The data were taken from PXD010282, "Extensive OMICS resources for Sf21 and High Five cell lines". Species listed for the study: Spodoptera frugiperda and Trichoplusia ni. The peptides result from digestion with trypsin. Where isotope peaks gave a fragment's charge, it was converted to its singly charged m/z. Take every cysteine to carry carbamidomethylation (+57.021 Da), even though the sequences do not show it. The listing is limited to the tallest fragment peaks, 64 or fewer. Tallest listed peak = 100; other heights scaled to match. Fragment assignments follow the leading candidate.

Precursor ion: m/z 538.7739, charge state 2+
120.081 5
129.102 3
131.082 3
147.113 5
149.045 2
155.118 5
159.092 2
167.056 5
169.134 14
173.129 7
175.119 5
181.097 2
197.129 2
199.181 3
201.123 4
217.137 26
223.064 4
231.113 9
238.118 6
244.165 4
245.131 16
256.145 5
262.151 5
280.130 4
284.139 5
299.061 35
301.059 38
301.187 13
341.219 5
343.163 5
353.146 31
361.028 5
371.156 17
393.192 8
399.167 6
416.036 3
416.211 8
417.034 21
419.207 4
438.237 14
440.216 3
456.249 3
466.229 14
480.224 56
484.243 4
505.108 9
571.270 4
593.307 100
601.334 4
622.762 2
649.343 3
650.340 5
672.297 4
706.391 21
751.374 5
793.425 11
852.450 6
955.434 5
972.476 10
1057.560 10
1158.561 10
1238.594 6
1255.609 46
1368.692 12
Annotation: 593.307 y5, 480.224 y4, 353.146 b4-H2O, 706.391 y6, 371.156 b4, 466.229 b5-H2O, 793.425 y7, 393.192 y3, 343.163 a4, 262.151 y2, 175.119 y1, 484.243 b5
Best hit: (pyro)-QTASILSMSR
Confidence: very high, 99%
Elemental formula: C44H77N13O16S; Calculated monoisotopic mass: 1075.5332 Da; Mass error: +0.0 ppm; Intensity explained: 39%; Bonds covered: 7 of 9; Neutral mass: 1075.533 Da; Residues the ladder does not order: Q1-A3